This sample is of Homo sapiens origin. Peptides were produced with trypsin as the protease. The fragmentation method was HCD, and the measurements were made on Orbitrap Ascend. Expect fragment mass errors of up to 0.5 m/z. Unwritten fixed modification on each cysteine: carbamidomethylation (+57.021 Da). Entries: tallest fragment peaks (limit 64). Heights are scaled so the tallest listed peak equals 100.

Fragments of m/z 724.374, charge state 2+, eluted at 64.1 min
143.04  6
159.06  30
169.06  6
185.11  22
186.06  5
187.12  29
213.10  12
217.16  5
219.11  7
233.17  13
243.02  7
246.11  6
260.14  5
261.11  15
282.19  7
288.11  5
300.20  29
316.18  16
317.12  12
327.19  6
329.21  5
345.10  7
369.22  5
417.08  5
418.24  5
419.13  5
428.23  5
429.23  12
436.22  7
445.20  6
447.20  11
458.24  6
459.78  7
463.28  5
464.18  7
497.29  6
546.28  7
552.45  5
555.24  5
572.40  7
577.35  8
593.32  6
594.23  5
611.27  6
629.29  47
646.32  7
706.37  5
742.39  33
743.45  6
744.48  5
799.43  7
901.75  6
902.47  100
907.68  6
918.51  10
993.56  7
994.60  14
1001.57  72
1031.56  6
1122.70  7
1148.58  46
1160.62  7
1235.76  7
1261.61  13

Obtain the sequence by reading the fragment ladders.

Neutral precursor mass: 1446.733 Da, from m/z 724.374 at charge 2+.

Stepping through the y ions from the C-terminus, beginning from water plus a proton (19.018):
y(n) 185.11: +166.09 = a gap, left open
y(n) 345.10: +159.99 = C(+57.02)
y(n) 458.24: +113.14 = L/I
y(n) 572.40: +114.16 = N
y(n) 629.29: +56.89 = G
y(n) 742.39: +113.10 = L/I
y(n) 902.47: +160.08 = C(+57.02)
y(n) 1001.57: +99.10 = V
y(n) 1148.58: +147.01 = F
y(n) 1261.61: +113.03 = L/I
What remains between the final y ion and the whole peptide (MH+)? 186.13 = possibly W, or A + D, or E + G, or S + V (order not shown)

b series | from N-terminus | start H+ (1.007):
b(n) 187.12: +186.11 = possibly W, or A + D, or E + G, or S + V (order not shown)
b(n) 300.20: +113.08 = L/I
b(n) 447.20: +147.00 = F
b(n) 546.28: +99.08 = V
b(n) 706.37: +160.09 = C(+57.02)

These steps get as far as [gap 186.11]LFVCLGNLC[gap 166.09], leaving the gaps open. Read L as L or I.

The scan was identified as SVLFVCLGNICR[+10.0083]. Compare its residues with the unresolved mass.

SV accounts for the 186.11 gap (calc. 186.100).
R[+10.0083] accounts for the 166.09 gap (calc. 166.109).
The whole peptide comes to 1446.735 Da, against 1446.733 measured.

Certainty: 99%
Annotated peaks: 902.47 = y7 | 1001.57 = y8 | 629.29 = y5 | 1148.58 = y9 | 742.39 = y6 | 159.06 = a2 | 300.20 = b3 | 187.12 = b2 | 185.11 = y1 | 1261.61 = y10 | 429.23 = b4-H2O | 447.20 = b4 | 282.19 = b3-H2O | 546.28 = b5 | 345.10 = y2 | 572.40 = y4 | 743.45 = y6 13C | 458.24 = y3 | 169.06 = b2-H2O | 611.27 = y5-H2O | 327.19 = y2-H2O | 706.37 = b6 | 555.24 = y4-NH3